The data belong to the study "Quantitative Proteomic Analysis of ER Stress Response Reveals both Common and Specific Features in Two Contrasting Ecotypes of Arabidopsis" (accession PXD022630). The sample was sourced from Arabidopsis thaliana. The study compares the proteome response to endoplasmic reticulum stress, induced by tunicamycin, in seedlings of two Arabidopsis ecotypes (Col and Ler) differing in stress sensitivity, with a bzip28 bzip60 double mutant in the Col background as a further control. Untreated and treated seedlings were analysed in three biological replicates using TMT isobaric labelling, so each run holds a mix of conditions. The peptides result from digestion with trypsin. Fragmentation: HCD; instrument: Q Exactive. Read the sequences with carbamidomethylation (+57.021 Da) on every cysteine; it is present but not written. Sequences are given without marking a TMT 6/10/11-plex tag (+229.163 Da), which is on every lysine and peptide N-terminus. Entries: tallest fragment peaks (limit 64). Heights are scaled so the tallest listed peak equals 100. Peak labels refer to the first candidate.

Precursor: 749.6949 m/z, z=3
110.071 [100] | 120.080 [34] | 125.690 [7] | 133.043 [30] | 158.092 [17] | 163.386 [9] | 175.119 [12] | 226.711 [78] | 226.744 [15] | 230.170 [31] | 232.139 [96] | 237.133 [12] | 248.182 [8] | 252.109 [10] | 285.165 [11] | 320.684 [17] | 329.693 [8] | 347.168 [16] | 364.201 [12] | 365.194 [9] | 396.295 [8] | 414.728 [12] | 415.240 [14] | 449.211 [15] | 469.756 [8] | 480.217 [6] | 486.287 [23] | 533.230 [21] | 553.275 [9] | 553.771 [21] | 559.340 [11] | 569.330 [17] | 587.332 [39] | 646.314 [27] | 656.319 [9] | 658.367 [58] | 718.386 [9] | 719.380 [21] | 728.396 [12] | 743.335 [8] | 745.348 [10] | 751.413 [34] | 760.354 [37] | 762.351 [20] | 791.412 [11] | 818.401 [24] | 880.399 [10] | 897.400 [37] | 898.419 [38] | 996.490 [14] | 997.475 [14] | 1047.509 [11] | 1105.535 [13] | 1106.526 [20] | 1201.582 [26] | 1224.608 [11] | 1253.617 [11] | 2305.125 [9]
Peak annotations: 175.119 y1, 232.139 y2, 347.168 y3, 533.230 y5, 646.314 y6, 760.354 y7, 449.211 y8++, 996.490 y9, 486.287 b4, 587.332 b5, 658.367 b6, 818.401 b7, 1047.509 b9, 158.092 y1-NH3, 743.335 y7-NH3, 880.399 y8-NH3, 569.330 b5-H2O, 559.340 a5, 237.133 int. VH, 252.109 int. HN, 365.194 int. HNL, 110.071 immonium H, 120.080 immonium F, 133.043 immonium C(cam), 230.170 intact tag
Best match: GAGATACTQGFVHNLGEDGR
Conf.: firm
Chemical formula: C90[13C]4H148N29[15N]O32S
Calculated mass: 2246.0701 Da